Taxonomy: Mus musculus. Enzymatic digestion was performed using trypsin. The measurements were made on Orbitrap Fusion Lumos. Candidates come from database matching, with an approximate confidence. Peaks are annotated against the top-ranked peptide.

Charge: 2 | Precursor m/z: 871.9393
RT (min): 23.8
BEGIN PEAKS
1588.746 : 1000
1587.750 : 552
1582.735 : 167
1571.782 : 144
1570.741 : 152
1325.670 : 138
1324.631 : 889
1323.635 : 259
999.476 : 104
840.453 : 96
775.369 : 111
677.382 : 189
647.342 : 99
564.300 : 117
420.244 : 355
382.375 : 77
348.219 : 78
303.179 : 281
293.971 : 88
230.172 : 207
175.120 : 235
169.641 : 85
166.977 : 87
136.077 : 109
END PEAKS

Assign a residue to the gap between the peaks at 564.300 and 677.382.
Gap: 113.082 | Match: leucine or isoleucine (L/I) | Residue mass: 113.084

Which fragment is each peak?
175.12 -> y1 +R, 303.18 -> y2 +Q, 775.37 -> y6, 1323.64 -> y11, 420.24 -> b1 +(tmtpro)-D, 564.30 -> b3 +GS, 677.38 -> b4 +L, 840.45 -> b5 +Y, 136.08 -> Imm-Y

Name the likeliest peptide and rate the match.
(tmtpro)-DGSLYQQQSEQR - near certain

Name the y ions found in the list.
y1, y2, y6 and y11.

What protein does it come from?
Mitogen-activated protein kinase kinase kinase kinase 3 (Map4k3, Q99JP0), residues 505 to 516.

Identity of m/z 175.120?
The signal at m/z 175.120 corresponds to y1, namely the last residue (R), charge 1+.